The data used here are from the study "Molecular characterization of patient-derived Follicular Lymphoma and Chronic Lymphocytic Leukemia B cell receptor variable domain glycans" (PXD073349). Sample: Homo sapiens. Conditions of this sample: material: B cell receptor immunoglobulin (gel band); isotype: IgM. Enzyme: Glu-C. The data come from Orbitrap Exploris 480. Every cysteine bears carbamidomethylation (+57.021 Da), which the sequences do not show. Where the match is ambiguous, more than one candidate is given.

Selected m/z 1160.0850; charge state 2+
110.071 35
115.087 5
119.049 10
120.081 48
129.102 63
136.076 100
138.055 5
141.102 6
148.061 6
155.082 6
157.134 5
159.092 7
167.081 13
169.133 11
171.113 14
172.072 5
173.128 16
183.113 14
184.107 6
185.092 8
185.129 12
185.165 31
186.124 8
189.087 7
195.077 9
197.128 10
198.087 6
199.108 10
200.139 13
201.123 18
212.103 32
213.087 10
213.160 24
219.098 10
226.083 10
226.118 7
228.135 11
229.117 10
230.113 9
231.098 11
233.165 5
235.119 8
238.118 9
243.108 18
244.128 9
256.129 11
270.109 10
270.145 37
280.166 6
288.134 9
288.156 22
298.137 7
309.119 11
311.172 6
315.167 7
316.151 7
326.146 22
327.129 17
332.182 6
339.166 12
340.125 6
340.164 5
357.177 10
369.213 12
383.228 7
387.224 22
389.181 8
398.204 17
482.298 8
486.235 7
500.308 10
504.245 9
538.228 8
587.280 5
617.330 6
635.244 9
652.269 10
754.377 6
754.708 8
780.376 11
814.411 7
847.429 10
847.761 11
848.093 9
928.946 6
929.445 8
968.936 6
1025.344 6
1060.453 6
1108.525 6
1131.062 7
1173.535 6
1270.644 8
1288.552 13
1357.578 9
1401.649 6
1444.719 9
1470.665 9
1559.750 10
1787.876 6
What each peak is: [(148.061, "y_1"), (189.087, "b_2"), (219.098, "y_2"), (270.145, "b_3-H2O"), (288.156, "b_3"), (332.182, "y_3"), (369.213, "b_4-H2O"), (387.224, "b_4"), (482.298, "b_5-H2O"), (500.308, "b_5"), (780.376, "b_14^2"), (928.946, "b_17-H2O^2"), (929.445, "b_9-H2O"), (1444.719, "b_13"), (1559.750, "b_14"), (1787.876, "b_16")]
First choice: TSVVLSMDNNRNLDLDSIIAE (near certain)
Mods: none
Formula: C96H163N27O37S
Mass error: +5.6 ppm
Share of listed intensity explained: 16%
Cleavages seen: 10 of 20
Neutral mass: 2318.155 Da
Termini: one end was not made by the enzyme